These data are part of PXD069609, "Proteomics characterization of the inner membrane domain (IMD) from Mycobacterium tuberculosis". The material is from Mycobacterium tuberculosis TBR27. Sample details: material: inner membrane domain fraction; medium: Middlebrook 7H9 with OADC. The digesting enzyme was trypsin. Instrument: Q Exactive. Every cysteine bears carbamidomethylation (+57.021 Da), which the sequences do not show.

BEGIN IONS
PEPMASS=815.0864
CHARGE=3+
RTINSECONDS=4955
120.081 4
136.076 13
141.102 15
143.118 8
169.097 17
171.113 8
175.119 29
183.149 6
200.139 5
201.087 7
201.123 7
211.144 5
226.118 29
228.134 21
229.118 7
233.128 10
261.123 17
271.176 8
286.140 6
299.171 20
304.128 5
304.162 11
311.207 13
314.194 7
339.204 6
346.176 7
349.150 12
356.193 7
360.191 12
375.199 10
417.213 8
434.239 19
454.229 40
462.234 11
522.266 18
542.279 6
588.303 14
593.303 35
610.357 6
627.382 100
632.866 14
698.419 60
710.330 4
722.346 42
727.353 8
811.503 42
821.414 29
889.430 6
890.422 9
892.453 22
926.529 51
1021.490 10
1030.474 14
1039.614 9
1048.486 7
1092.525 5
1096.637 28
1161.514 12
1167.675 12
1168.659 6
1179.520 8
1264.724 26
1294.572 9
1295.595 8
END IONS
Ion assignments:
  175.119 y1
  304.162 y2
  627.382 y5
  314.194 y5++
  698.419 y6
  811.503 y7
  926.529 y8
  1039.614 y9
  1096.637 y10
  1167.675 y11
  1264.724 y12
  632.866 y12++
  171.113 b2
  228.134 b3
  356.193 b4
  727.353 b8
  890.422 b9
  1048.486 b11
  1179.520 b12
  610.357 y5-NH3
  710.330 b8-NH3
  1030.474 b11-H2O
  1161.514 b12-H2O
  143.118 a2
  200.139 a3
  141.102 int. PA-CO
  169.097 int. PA
  183.149 int. PI-CO
  201.123 int. LD-CO
  211.144 int. PI
  226.118 int. PAG
  229.118 int. LD
  286.140 int. GLD
  339.204 int. PAGL
  349.150 int. GGAY
  454.229 int. PAGLD
  136.076 Y immonium
  1168.659 y11 M+1
Shortlist:
#1 LGGQWGGAYGTMPAGLDLAPILER, 0.99
Molecular formula: C110H171N29O32S; Theoretical neutral mass: 2442.2366 Da; Mass error: +0.3 ppm; Cleavages seen: 16 of 23; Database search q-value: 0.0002; Taxon: Mycobacterium tuberculosis; Order taken from the database: L1-G2, W5-A8, G10-T11, P20-L22
Probably co-isolated: GGIAYPYVLDVSDAEAVEAFAER/3 at m/z 814.73, with b4 299.171, y3 375.199, b5 462.234, y4 522.266, y5 593.303, b7 722.346, b8 821.414, y8 892.453, y9 1021.490, y10 1092.525